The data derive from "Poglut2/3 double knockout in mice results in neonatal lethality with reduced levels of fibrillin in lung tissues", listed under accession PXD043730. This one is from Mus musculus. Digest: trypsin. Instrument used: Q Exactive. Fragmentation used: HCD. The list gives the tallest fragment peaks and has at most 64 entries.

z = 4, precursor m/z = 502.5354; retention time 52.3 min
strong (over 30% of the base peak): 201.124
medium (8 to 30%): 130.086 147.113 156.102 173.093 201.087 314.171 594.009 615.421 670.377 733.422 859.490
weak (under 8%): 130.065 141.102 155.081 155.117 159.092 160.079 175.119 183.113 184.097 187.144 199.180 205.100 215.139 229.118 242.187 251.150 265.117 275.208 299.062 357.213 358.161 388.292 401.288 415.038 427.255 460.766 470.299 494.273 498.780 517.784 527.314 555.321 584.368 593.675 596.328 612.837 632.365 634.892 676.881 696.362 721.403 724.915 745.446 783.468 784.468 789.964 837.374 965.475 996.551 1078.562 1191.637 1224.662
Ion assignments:
130.086  y1-NH3
147.113  y1
173.093  int AE-CO
201.087  int AE
201.124  a2
229.118  b2
242.187  int IK
251.150  int IH
275.208  y2
314.171  int IAE
357.213  int IKD
358.161  int LED
388.292  y3
427.255  int IAEI
470.299  int IIKD
494.273  int KDIH
498.780  y8^2
555.321  y9^2
593.675  y15^3
594.009  y15^3 13C
612.837  y10^2
632.365  y5
676.881  y11^2
724.915  y12-NH3^2
733.422  y12^2
745.446  y6
783.468  b7
789.964  y13^2
859.490  y7
996.551  y8
1224.662  y10
Sequences that fit:
1) DIAEIIKDIHNLEDIKK	99%
PTMs: none; Chemical formula: C89H151N23O29; Calculated mass: 2006.1048 Da; Precursor error: +3.8 ppm; Matched intensity: 68%; Bond coverage: 13 of 16; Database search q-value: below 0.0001; Protein match: Laminin subunit gamma-1 (Lamc1, P02468); Location: 1576-1592; Protein's organism: Mus musculus; Observed mass: 2006.112 Da; Order not fixed by the main ion series: D1-I2, A3-E4, E13-D14